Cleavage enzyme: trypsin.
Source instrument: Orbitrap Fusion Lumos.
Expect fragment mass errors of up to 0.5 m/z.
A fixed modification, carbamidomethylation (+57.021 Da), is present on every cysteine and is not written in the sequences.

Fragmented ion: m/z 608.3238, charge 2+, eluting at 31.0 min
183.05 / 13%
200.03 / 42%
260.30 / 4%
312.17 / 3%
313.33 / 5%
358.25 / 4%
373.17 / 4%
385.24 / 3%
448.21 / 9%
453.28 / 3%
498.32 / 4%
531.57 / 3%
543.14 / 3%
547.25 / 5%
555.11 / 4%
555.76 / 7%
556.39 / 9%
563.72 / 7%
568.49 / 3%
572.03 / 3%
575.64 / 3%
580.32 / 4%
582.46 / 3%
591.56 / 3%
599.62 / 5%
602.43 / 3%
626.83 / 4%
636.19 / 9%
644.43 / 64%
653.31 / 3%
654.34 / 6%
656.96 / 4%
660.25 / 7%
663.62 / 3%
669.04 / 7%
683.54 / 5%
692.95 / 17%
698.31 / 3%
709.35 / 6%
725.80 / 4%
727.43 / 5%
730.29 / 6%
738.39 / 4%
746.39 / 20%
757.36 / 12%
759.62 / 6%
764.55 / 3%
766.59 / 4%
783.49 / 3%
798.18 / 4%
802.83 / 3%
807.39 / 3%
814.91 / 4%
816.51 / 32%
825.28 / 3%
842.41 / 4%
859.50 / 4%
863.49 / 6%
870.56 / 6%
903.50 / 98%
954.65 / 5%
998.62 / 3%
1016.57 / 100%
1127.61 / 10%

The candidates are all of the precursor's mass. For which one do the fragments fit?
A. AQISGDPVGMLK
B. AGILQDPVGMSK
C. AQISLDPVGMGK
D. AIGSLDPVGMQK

A. Count the b and y ions that match: 13 for A, 0 for B, 6 for C and 1 for D.

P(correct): 0.99
Ion assignments:
183.05	b2-NH3
200.03	b2
260.30	y2
313.33	b3
373.17	y3-H2O
448.21	y4
547.25	y5
644.43	y6
807.39	b9-H2O
816.51	y8
903.50	y9
998.62	y10-H2O
1016.57	y10
1127.61	y11-NH3